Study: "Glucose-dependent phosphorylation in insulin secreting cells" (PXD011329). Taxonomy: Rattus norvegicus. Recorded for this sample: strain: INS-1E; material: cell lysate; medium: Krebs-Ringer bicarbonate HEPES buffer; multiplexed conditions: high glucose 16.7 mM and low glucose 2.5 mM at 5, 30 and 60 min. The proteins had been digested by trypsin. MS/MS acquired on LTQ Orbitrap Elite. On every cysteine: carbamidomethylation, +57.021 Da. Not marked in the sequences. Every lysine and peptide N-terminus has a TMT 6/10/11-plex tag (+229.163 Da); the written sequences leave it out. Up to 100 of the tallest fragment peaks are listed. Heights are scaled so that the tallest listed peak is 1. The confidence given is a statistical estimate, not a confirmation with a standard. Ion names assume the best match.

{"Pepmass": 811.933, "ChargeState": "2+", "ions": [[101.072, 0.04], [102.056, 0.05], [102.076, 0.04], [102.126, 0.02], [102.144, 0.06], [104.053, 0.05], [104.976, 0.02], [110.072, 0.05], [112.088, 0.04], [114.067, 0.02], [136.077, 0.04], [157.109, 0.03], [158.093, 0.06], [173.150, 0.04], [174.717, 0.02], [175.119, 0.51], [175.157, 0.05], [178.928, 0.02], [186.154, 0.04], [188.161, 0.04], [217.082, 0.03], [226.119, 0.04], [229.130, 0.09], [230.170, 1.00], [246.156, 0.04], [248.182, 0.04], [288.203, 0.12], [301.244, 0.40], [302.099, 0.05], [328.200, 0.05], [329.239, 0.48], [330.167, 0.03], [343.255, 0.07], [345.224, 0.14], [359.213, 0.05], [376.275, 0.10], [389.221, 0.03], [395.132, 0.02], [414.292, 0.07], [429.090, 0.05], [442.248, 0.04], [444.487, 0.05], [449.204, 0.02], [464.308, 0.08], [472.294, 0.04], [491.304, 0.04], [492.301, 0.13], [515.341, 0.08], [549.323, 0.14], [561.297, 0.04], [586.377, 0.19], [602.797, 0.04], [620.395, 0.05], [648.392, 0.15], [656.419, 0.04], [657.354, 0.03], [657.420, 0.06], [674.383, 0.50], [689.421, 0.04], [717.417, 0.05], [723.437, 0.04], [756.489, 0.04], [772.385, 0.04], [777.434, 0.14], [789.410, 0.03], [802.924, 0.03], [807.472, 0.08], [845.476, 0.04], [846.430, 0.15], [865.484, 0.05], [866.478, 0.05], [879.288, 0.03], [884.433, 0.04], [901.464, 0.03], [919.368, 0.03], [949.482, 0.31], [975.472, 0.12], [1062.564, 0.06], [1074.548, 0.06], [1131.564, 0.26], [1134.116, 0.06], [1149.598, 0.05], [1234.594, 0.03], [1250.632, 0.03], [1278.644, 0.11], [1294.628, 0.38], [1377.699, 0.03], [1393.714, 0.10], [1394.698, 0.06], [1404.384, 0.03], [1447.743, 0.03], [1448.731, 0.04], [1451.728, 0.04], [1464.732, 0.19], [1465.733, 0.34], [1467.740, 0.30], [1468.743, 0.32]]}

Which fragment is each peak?
230.170: cleaved tag; 175.119: y1; 674.383: y6; 329.239: b1; 301.244: a1; 1294.628: y12; 949.482: b7; 1131.564: y11; 648.392: b4; 846.430: y8; 345.224: y3; 549.323: b3; 777.434: b5; 492.301: b2; 975.472: y9; 1278.644: b10; 229.130: y2-NH3; 464.308: a2; 158.093: y1-NH3; 1074.548: y10; 1062.564: b8; 620.395: a4; 328.200: y3-NH3; 102.056: imm(E); 302.099: int(EGD); 1149.598: b9; 136.077: imm(Y); 561.297: y5; 246.156: y2; 772.385: y7-NH3; 112.088: imm(R-NH3); 157.109: y1-H2O; 789.410: y7; 657.354: y6-NH3; 330.167: int(LSE); 1377.699: b11; 802.924: parent-H2O++; 217.082: int(SE); 449.204: int(YGVE)

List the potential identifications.
VYGVEGDLSEVAR (prob. 0.99)

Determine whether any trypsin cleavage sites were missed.
Zero missed sites.

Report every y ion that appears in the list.
y1, y2, y3, y5, y6, y7, y8, y9, y10, y11 and y12.